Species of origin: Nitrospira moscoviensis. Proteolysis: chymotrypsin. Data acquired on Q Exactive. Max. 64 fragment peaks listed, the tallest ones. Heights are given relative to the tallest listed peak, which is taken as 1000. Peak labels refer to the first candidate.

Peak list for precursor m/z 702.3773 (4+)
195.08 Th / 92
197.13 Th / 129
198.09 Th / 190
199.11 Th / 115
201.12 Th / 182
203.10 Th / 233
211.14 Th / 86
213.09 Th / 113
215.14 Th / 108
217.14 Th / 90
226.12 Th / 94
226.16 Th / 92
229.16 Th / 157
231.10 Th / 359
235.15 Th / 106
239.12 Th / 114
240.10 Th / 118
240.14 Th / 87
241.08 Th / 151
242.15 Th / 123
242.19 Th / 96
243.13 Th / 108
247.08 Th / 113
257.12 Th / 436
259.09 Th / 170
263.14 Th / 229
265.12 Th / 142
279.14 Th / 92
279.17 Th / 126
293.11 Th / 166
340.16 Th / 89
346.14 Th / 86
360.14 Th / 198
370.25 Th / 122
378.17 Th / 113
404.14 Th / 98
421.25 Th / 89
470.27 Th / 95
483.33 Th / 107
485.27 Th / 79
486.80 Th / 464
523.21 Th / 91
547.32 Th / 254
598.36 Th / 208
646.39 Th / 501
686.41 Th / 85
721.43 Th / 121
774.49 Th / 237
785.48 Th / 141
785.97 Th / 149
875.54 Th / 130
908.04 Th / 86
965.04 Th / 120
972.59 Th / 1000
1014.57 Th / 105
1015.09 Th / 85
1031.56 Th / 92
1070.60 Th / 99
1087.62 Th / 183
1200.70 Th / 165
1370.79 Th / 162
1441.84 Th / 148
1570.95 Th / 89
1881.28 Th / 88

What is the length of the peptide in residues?
26 amino acid residues.

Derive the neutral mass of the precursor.
2805.480 Da [(m/z − 1.00728) × 4].

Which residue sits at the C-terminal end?
It is leucine or isoleucine (L/I).

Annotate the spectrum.
547.32 is y5; 646.39 is y6; 774.49 is y7; 875.54 is y8; 972.59 is y9; 486.80 is y9(2+); 1087.62 is y10; 1200.70 is y11; 1370.79 is y13; 1441.84 is y14; 721.43 is y14(2+); 785.48 is y15(2+); 965.04 is y18(2+); 1014.57 is y19(2+); 257.12 is b3; 1070.60 is y10-17; 239.12 is b3-18; 240.10 is b3-17; 340.16 is b4-18; 199.11 is PT internal; 203.10 is TE-28 internal; 213.09 is DP internal; 231.10 is TE internal; 235.15 is YV-28 internal; 241.08 is EE-18 internal; 242.15 is AGI internal; 242.19 is IK internal; 247.08 is DM internal; 259.09 is EE internal; 263.14 is YV internal; 265.12 is EY-28 internal; 293.11 is EY internal; 346.14 is VDM internal; 360.14 is TEE internal; 370.25 is IKAG internal; 378.17 is YVD internal; 785.97 is y15(2+) M+1

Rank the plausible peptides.
#1 NAATEEYVDMIKAGIIDPTKVSRTAL - 99%